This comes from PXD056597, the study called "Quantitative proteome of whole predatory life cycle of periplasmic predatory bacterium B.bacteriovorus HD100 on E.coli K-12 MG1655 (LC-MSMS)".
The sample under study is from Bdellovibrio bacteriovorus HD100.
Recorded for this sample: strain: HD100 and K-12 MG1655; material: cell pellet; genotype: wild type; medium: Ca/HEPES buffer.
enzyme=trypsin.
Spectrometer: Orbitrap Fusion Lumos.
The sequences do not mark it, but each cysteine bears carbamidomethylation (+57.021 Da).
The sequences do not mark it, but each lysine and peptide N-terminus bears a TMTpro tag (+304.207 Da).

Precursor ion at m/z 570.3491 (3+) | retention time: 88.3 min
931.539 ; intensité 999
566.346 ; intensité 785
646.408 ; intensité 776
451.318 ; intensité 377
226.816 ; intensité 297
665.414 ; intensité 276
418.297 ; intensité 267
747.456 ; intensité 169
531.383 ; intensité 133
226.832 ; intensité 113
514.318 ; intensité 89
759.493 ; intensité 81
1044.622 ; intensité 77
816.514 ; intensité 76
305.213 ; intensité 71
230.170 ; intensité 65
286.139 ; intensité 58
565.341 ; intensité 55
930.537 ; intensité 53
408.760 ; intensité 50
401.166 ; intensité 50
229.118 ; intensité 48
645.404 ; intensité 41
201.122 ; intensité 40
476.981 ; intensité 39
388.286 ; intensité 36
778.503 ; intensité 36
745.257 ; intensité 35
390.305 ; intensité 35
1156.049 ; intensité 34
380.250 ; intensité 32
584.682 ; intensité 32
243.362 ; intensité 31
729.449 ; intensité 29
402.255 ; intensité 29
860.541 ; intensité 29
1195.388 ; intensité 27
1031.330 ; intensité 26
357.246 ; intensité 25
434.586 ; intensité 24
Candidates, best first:
1. ILDLGDLVDK (90%)
2. ILDIGDLVDK (5%)
Calculated monoisotopic mass: 1708.0268 Da; Precursor mass error: -0.8 ppm; Share of listed intensity explained: 75%; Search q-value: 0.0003; From protein: Formimidoylglutamase (hutG, Q6MM35); Protein's organism: Bdellovibrio bacteriovorus; Precursor neutral mass: 1708.025 Da; Residues the ladder does not order: none
Peak annotations under the best match: LD-CO internal (201.122), LD internal (229.118), DLG internal (286.139), cleaved tag (305.213), a_1 (390.305), DLGD internal (401.166), b_1 (418.297), y_1 (451.318), b_2 (531.383), y_2 (566.346), b_3 (646.408), y_3 (665.414), b_4 (759.493), y_4 (778.503), b_5 (816.514), b_6 (931.539), b_7 (1044.622)